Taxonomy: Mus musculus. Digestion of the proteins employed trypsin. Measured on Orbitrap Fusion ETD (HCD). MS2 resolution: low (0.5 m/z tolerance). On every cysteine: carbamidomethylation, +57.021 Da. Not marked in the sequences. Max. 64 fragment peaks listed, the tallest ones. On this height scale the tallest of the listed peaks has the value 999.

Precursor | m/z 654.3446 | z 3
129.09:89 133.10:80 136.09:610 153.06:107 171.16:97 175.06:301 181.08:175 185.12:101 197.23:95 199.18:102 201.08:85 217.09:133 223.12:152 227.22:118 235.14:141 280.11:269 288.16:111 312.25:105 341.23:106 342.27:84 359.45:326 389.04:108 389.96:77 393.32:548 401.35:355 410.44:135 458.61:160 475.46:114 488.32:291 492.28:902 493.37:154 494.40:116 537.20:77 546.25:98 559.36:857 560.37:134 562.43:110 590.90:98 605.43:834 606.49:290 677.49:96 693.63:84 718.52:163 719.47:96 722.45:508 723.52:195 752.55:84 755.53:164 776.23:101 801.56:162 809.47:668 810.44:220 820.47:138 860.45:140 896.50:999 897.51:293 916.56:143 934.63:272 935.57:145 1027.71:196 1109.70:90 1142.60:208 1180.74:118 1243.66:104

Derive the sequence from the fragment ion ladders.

Given a precursor m/z of 654.3446 and a charge of 3+, the neutral mass equals 1960.012 Da.

Take water plus a proton (19.018) as the start and read the y series from the C-terminus:
y1 175.06: +156.04 = R
y2 288.16: +113.10 = L/I
y3 359.45: +71.29 = A
y4 488.32: +128.87 = E
y5 559.36: +71.04 = A
y6 722.45: +163.09 = Y
y7 809.47: +87.02 = S
y8 896.50: +87.03 = S
y10 1142.60: +246.10 = tentatively D + M, or F + V, or M(+15.99) + V, order unknown
y11 1243.66: +101.06 = T
Between the last y ion and the whole peptide (MH+): 717.36 = an unresolved gap

b series read N-terminus first; origin at a proton (1.007):
b 181.08: +180.07 = an unresolved gap
b 280.11: +99.03 = V
b 393.32: +113.21 = L/I
b 492.28: +98.96 = V
b 605.43: +113.15 = L/I
b 718.52: +113.09 = L/I
b 934.63: +216.11 = tentatively D + T, or E + S, order unknown

The complement of y 1142.60 lies 115.20 from b 934.63: D
The complement of y 896.50 lies 130.90 from b 934.63: M

Result: {180.07}VLVLLTDMSSYAEALR, incomplete where a mass is shown. Each L may be isoleucine.

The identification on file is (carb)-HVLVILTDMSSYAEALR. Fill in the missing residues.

The gap of 180.07 is (carb)-H, calculated 180.065.
Whole peptide: calculated 1960.009 Da, measured 1960.012.

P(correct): 85%
Fragment matches: 136.09 is imm(Y) | 153.06 is a1+ | 175.06 is y1+ | 181.08 is b1+ | 197.23 is b3++ | 280.11 is b2+ | 288.16 is y2+ | 359.45 is y3+ | 393.32 is b3+ | 410.44 is b7++ | 488.32 is y4+ | 492.28 is b4+ | 493.37 is b4+ iso1 | 559.36 is y5+ | 560.37 is y5+ iso1 | 605.43 is b5+ | 606.49 is b5+ iso1 | 718.52 is b6+ | 719.47 is b6+ iso1 | 722.45 is y6+ | 723.52 is y6+ iso1 | 801.56 is b7-H2O+ | 809.47 is y7+ | 810.44 is y7+ iso1 | 896.50 is y8+ | 897.51 is y8+ iso1 | 916.56 is b8-H2O+ | 934.63 is b8+ | 935.57 is b8+ iso1 | 1142.60 is y10+ | 1243.66 is y11+